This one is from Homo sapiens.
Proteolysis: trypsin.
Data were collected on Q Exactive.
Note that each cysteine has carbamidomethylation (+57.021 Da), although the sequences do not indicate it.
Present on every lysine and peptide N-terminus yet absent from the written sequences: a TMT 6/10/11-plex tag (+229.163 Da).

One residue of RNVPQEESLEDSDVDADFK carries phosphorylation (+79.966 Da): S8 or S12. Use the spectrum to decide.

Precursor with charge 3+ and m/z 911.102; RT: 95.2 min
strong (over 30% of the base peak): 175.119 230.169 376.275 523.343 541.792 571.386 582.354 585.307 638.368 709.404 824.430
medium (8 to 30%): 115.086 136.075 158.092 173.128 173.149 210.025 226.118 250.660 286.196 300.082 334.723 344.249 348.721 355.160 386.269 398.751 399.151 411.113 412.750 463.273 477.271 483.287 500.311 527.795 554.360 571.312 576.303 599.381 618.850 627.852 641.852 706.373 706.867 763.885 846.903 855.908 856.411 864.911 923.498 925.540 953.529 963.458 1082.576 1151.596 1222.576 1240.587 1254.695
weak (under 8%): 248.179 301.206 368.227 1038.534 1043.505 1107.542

Putting the modification on S12 matches b(8)(2+) at 585.307, b(9)(2+) at 641.852 and b(11)(2+) at 763.885; putting it on S8 does not. Assigned site S12: RNVPQEESLEDS[Phospho]DVDADFK.

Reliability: 0.99
Annotated peaks: {"226.12": "int(PQ)", "230.17": "whole tag", "250.66": "b(2)(2+)", "348.72": "b(4)(2+)", "355.16": "int(PQE)", "376.28": "y(1)", "386.27": "b(1)", "412.75": "b(5)(2+)", "477.27": "b(6)(2+)", "483.29": "b(2)-NH3", "500.31": "b(2)", "523.34": "y(2)", "541.79": "b(7)(2+)", "571.39": "a(3)", "576.30": "b(8)-H2O(2+)", "582.35": "b(3)-NH3", "585.31": "b(8)(2+)", "599.38": "b(3)", "638.37": "y(3)", "641.85": "b(9)(2+)", "706.37": "b(10)(2+)", "709.40": "y(4)", "763.89": "b(11)(2+)", "824.43": "y(5)", "855.91": "b(13)-H3PO4(2+)", "856.41": "b(13)-H3PO4(2+) isotope", "923.50": "y(6)", "925.54": "a(6)", "953.53": "b(6)", "1038.53": "y(7)", "1082.58": "b(7)", "1107.54": "y(8)-H3PO4", "1151.60": "b(8)-H2O", "1222.58": "y(9)-H3PO4"}